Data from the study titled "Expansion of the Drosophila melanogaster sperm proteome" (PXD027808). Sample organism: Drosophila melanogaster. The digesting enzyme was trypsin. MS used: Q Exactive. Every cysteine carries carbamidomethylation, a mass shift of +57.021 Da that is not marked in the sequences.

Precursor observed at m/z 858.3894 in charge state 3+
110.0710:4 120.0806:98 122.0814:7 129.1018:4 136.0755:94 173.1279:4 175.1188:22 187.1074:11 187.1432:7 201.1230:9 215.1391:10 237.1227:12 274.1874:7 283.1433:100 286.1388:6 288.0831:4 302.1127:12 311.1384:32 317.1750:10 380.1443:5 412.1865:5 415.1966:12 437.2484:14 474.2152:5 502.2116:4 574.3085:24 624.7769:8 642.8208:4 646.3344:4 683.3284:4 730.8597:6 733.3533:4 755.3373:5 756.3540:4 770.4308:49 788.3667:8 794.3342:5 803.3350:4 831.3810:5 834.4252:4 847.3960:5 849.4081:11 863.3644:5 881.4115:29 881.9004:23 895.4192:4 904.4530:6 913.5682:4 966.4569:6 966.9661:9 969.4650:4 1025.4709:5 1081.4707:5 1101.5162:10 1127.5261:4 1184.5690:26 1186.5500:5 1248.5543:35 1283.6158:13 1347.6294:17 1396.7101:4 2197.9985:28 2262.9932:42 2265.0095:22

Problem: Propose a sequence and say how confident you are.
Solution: FYTDDGIWDIVGCNM(+15.99)PVHYVR (0.99)

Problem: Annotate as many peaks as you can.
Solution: 283.1433 (a2) | 120.0806 (imm(F)) | 136.0755 (imm(Y)) | 770.4308 (y6) | 2262.9932 (y19) | 1248.5543 (y10) | 311.1384 (b2) | 881.4115 (y14++) | 574.3085 (y4) | 175.1188 (y1) | 1347.6294 (y11) | 437.2484 (y3) | 302.1127 (WD internal) | 415.1966 (IWD internal) | 849.4081 (y14-CH4SO++) | 966.9661 (y16++ M+1) | 788.3667 (y13++) | 624.7769 (y10++) | 274.1874 (y2) | 286.1388 (DGI internal) | 966.4569 (y16++) | 730.8597 (y12++) | 794.3342 (b7-H2O) | 412.1865 (b3) | 380.1443 (YTD internal) | 110.0710 (imm(H)) | 1396.7101 (y12-CH4SO) | 288.0831 (DDG internal)

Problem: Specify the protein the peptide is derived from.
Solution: CG9314 protein (CG9314, A0AMY5), residues 134 to 154 (shared; other genes: 1).

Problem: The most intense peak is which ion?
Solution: At m/z 283.1433 the ion is a2, which denotes the first 2 residues (FY), charge 1+, minus CO.

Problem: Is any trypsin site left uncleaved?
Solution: None were missed.

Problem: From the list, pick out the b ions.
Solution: b2 and b3.